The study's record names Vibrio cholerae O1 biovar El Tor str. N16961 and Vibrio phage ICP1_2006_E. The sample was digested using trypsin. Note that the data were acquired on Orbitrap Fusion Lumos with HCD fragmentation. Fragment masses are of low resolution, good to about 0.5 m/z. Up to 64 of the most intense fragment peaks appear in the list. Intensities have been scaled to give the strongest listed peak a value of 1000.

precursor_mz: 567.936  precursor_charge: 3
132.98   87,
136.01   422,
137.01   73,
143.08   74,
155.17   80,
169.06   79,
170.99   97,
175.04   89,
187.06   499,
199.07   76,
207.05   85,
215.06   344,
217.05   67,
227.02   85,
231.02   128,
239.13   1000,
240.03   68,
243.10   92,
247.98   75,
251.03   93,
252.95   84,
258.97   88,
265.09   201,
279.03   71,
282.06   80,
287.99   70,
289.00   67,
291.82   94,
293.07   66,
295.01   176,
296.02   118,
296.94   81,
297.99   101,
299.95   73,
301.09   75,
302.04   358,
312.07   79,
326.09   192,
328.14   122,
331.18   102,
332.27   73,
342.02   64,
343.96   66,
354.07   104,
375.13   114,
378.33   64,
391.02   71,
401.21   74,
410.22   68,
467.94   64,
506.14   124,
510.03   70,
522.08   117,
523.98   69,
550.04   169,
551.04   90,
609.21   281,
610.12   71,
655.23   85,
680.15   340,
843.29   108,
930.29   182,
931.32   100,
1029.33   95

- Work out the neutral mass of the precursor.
  Subtract 1.00728 from the m/z and multiply the result by 3: 1700.786 Da.

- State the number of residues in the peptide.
  15 residues in total.

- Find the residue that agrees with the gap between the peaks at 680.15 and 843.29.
  The distance between the peaks is 163.14, which fits the residue mass of tyrosine (Y), 163.06.

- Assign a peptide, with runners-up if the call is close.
  DVIESEVSYACMVTR
Conf.: 99%

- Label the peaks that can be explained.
  y1 (175.04); y3 (375.13); y4 (506.14); y5 (609.21); y6 (680.15); y7 (843.29); y8 (930.29); y9 (1029.33); b2 (215.06); b3 (328.14); y2-NH3 (258.97); a2 (187.06); b6-H2O or b12-H2O^2+ (655.23); imm(Y) (136.01); y5 iso1 (610.12); y8 iso1 (931.32)

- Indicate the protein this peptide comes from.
  Putative major head protein (ORF122, F1D1E5, Vibrio phage), residues 313 to 327.

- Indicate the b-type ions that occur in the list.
  b2 and b3.